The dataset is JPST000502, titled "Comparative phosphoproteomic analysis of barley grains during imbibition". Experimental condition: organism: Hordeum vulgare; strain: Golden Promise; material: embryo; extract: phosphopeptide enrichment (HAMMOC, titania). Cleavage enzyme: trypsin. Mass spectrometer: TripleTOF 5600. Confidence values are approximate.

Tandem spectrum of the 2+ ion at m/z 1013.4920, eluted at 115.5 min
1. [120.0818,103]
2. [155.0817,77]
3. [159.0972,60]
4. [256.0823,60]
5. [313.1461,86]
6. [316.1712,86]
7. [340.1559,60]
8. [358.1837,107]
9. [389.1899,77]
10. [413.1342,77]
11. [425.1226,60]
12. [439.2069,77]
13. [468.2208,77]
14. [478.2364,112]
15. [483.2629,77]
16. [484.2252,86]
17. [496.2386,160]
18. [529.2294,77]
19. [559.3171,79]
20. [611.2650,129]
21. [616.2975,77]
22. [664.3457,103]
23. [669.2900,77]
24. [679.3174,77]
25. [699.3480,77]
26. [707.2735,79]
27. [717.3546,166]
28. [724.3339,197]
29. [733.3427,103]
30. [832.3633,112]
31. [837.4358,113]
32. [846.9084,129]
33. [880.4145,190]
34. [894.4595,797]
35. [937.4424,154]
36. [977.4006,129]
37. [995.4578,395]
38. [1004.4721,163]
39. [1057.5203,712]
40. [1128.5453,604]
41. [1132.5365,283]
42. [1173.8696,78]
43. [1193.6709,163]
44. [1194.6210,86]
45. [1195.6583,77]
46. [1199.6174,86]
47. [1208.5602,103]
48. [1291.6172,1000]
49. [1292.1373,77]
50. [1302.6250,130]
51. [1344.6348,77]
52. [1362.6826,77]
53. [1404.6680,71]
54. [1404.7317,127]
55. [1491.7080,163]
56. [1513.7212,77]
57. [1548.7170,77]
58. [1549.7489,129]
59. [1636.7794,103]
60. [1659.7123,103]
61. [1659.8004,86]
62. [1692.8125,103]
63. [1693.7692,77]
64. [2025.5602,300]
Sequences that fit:
#1 FSVGSGSLYAYGILDEGYK, 99%
Chemical formula: C94H136N20O30 | Error: -1.8 ppm | Bond coverage: 13 of 18 | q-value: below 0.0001 | Neutral mass: 2024.969 Da
Fragment matches: [(120.0818, "imm(F)"), (316.1712, "b3-18"), (478.2364, "b5"), (496.2386, "y4"), (611.2650, "y5"), (717.3546, "b8-18"), (837.4358, "y7"), (846.9084, "y16(2+)"), (880.4145, "b9-18"), (894.4595, "y8"), (1004.4721, "p-18(2+)"), (1057.5203, "y9"), (1128.5453, "y10"), (1132.5365, "b11"), (1291.6172, "y11"), (1302.6250, "b13"), (1404.7317, "y12"), (1491.7080, "y13"), (1659.8004, "b16"), (1692.8125, "y16")]